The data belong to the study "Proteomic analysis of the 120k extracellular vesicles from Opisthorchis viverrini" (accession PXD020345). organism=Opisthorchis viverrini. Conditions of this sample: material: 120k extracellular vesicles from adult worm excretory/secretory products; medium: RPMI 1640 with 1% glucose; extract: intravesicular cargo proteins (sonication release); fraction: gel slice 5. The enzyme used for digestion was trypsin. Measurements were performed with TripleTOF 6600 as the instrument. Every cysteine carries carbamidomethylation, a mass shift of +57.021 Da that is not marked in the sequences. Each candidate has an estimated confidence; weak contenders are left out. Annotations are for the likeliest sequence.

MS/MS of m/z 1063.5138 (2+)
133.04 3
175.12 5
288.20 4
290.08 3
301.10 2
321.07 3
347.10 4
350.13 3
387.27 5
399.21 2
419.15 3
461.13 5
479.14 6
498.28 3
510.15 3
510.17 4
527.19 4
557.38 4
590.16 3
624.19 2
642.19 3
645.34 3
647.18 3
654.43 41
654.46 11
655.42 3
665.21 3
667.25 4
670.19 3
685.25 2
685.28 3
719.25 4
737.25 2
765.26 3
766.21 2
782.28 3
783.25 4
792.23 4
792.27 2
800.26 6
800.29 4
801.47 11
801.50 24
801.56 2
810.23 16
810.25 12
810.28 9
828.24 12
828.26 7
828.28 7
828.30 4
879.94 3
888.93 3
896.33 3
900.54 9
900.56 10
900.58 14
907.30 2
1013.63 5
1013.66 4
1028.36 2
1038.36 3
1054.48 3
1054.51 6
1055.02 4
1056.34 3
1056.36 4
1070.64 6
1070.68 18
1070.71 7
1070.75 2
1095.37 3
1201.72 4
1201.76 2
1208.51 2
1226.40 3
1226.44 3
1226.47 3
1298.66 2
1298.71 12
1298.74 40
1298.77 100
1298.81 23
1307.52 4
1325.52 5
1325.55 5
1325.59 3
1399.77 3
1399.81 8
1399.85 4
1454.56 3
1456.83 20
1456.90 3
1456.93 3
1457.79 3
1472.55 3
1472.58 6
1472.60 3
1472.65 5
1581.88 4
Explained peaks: [(175.12, "y1"), (288.20, "y2"), (387.27, "y3"), (557.38, "y5"), (654.43, "y6"), (801.50, "y7"), (900.56, "y8"), (1013.66, "y9"), (1070.68, "y10"), (1201.72, "y11"), (1298.77, "y12"), (1399.81, "y13"), (1456.83, "y14"), (888.93, "y16++"), (350.13, "b3"), (510.17, "b4"), (670.19, "b5"), (828.26, "b7"), (1056.36, "b9"), (1226.47, "b11"), (1325.52, "b12"), (1472.60, "b13"), (879.94, "y16-H2O++"), (810.25, "b7-H2O"), (907.30, "b8-H2O"), (1038.36, "b9-H2O"), (1095.37, "b10-H2O"), (1307.52, "b12-H2O"), (1454.56, "b13-H2O"), (800.26, "a7"), (1028.36, "a9"), (1054.51, "precursor-H2O++"), (1055.02, "precursor-NH3++"), (290.08, "internal EC"), (321.07, "internal CC"), (347.10, "internal GEC"), (479.14, "internal CCGT"), (498.28, "internal PMGIV"), (645.34, "internal PMGIVF"), (133.04, "C(cam) immonium"), (655.42, "y6 iso1")]
ID: YGECCGTPMGIVFPGLVLR
P(correct): 99%
Alternatives: n/a
Modified residues: only the fixed ones
Molecular formula: C94H148N24O26S3
Monoisotopic mass: 2125.0159 Da
Error: -1.3 ppm
Intensity explained: 52%
Backbone bonds with an ion: 15 of 18
Stretches of unproven order: Y1-E3, G15-L16